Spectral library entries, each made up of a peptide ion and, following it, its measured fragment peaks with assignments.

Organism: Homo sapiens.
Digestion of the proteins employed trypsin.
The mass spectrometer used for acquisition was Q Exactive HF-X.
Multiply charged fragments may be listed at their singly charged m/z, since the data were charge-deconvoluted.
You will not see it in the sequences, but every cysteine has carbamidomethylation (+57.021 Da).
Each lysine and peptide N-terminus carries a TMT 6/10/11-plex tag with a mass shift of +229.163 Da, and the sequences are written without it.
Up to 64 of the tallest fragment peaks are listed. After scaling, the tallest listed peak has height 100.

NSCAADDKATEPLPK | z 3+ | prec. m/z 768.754
110.072 2
155.126 2
156.124 2
173.150 5
175.157 3
176.160 4
183.150 2
186.153 3
188.160 3
230.171 56 tag ion
316.202 7
316.219 3 a1
318.211 9
330.271 2
344.214 11 b1
376.277 9 y1
403.251 3 a2
431.246 5 b2
473.330 73 y2
563.283 2 a3
586.416 3 y3
591.277 5 b3
634.321 2 a4
659.395 2 int. KATE
662.315 4 b4
683.467 26 y4
733.350 3 b5
774.423 2
794.499 3 y5-H2O
812.511 3 y5
848.379 14 b6
869.533 2
913.559 4 y6
963.407 16 b7
1185.731 4
1292.670 2 a8
1301.758 2
1320.666 9 b8
1341.855 23 y8
1363.710 6 a9
1391.703 9 b9
1448.724 3
1456.883 10 y9
1464.757 2 a10
1465.668 5
1474.741 3 b10-H2O
1492.751 7 b10
1577.772 3
1593.799 10 a11
1604.781 4 b11-NH3
1621.794 25 b11
1642.948 2 y11
1675.806 4
1718.848 8 b12
1803.936 8 a13
1831.932 10 b13
1962.050 4
2076.094 4
2130.113 10
2143.156 2
2148.132 29
2150.137 12
2287.239 11
2305.258 100
ID confidence: 99%

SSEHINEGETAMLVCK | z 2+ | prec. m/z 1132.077
110.072 8 immonium H
138.055 4
155.126 3
156.123 3
173.150 6
175.157 3
176.160 5
186.153 4
188.160 5
223.156 7 int. HI-CO
230.171 88 tag ion
251.151 4 int. HI
267.109 3 int. EH
289.208 5 a1
313.245 3
317.203 14 b1
354.142 6 int. SEH
376.241 6 a2
376.277 36 y1
379.186 3
404.235 16 b2
505.283 20 a3
515.268 4 b3-H2O
533.278 66 b3
536.308 67 y2
626.347 3
635.377 37 y3
642.343 37 a4
652.329 3 b4-H2O
670.338 100 b4
748.461 24 y4
755.427 14 a5
783.422 33 b5
800.449 3
869.473 3 a6
879.503 19 y5
897.465 25 b6
950.540 13 y6
998.514 6 a7
1026.509 22 b7
1051.587 17 y7
1083.531 9 b8
1180.632 5 y8
1184.580 4 a9
1212.574 17 b9
1237.651 21 y9
1295.610 19 b10-H2O
1313.621 13 b10
1337.656 3
1348.684 3 y10-H2O
1366.647 13 b11-H2O
1366.692 9 y10
1384.658 18 b11
1480.738 24 y11
1515.699 13 b12
1593.823 10 y12
1628.783 9 b13
1727.849 4 b14
1730.883 9 y13
2088.006 4
2106.025 14
2109.041 4
2245.136 17
2263.155 75 precursor
ID confidence: 99%

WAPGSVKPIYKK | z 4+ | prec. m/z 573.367
110.071 6
136.076 2 immonium Y
155.126 2
156.124 2
158.136 2
159.092 2 immonium W
173.150 5
175.120 2
175.157 2
176.160 4
186.154 3
188.160 4
214.201 3
229.167 2
230.171 62 tag ion
248.181 2
259.122 2
313.245 2
376.277 9 y1
386.260 2
388.256 7 a1
416.251 19 b1
459.293 4 a2
460.253 3
487.288 19 b2
576.409 2
698.440 7 int. PGSVK
728.395 4 b5
739.473 2
741.482 2
769.480 2
827.463 3 b6
844.490 3
896.600 7 y3
949.610 6
951.620 3
952.625 3
953.615 2
1009.683 2 y4
1071.685 5
1106.737 36 y5
1156.728 4 a7
1184.722 10 b7
1306.870 5
1309.878 2
1463.995 6 y6
1489.915 3
1493.934 2
1563.063 2 y7
1647.045 15
1649.052 16
1707.118 5 y9
1718.084 5
1720.090 7
1804.172 43 y10
1875.209 18 y11
1907.171 2
1933.193 5
1976.200 18
1981.217 12
2061.290 7
2118.315 3
2134.329 87
2290.452 100 precursor
ID confidence: 99%

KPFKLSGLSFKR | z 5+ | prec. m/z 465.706
110.072 1
112.087 1 immonium R-NH3
116.071 1
120.081 7 immonium F
158.093 2 y1-NH3
175.119 12 y1
176.160 1
188.160 3
214.820 2
217.134 2
230.171 33 tag ion
247.197 2
248.181 1
286.152 1
313.245 2
330.271 2
376.277 2
430.303 3
432.312 2
515.351 3 y2-NH3
559.435 29 a1
587.430 14 b1
602.388 3 int. PFK
662.421 1 y3-NH3
749.451 2 y4-NH3
803.558 1 a3
930.678 4
936.585 2 y6
1023.617 5 y7
1136.701 5 y8
1160.814 1 a4
1188.810 3 b4
1301.893 2 b5
1388.926 2 b6
1417.951 2 a7
1445.948 10 b7
1483.904 1
1493.963 1 y9
1531.037 5 a8
1559.032 5 b8
1563.939 3
1581.960 21
1618.070 2 a9
1629.054 1
1641.031 3 y10
1646.066 6 b9
1721.069 2 y11-NH3
1738.082 37 y11
1854.127 4
1859.151 1
1938.217 2
1940.222 3
1993.245 6
1997.248 3
2010.255 42
2039.253 3
2044.263 2
2095.342 8
2122.396 3
2138.357 2
2150.372 11
2168.382 100
2196.377 5
2226.402 4
ID confidence: 99%